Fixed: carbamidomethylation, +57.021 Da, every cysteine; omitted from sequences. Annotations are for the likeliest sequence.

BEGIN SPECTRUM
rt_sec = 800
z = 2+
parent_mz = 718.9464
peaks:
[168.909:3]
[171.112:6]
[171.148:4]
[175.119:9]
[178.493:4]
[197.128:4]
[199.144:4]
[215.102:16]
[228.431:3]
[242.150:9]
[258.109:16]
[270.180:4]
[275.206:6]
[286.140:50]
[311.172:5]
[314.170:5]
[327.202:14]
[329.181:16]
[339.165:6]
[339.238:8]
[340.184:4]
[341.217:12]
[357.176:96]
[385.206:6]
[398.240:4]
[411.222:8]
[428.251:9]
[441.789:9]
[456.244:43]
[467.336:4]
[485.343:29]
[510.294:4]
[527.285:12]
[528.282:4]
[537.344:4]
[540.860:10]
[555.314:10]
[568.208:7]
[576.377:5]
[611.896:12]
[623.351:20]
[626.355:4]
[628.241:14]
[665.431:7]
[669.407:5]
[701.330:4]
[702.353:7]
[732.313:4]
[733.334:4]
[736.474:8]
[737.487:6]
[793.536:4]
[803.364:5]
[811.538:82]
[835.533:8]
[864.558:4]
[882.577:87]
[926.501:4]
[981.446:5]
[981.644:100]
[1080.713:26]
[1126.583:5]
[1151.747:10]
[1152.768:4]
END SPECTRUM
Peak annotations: 171.112 is int(AV), 171.148 is int(VV-CO), 199.144 is int(VV), 215.102 is b2, 242.150 is int(AAV), 258.109 is int(DAA), 270.180 is int(AVV), 275.206 is y2, 286.140 is b3, 327.202 is int(PTK), 329.181 is a4, 339.165 is b4-H2O, 339.238 is int(KPL), 341.217 is int(AAVV), 357.176 is b4, 398.240 is int(APTK), 428.251 is a5, 441.789 is y8 2+, 456.244 is b5, 467.336 is y4-H2O, 485.343 is y4, 540.860 is y10 2+, 555.314 is b6, 576.377 is y11 2+, 611.896 is y12 2+, 626.355 is b7, 665.431 is int(PTKPLK), 669.407 is y13 2+, 811.538 is y7, 864.558 is y8-H2O, 882.577 is y8, 981.644 is y9, 1080.713 is y10, 1151.747 is y11
Possible sequences: {"VDAAVVAPTKPLKK": "firm"}
Elemental formula: C66H117N17O18
Calculated mass: 1435.8762 Da
Precursor mass error: +1.4 ppm
Share of listed intensity explained: 80%
Backbone bonds with an ion: 9 of 13
Measured neutral mass: 1435.878 Da
Stretches of unproven order: P8-K10, P11-L12

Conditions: The sample was taken from Nicotiana benthamiana. Experimental condition: material: leaf; treatment: AZD-8055 (TOR inhibitor); dose: 10 µM. Proteins were subjected to digestion with trypsin. Acquisition: HCD on Q Exactive.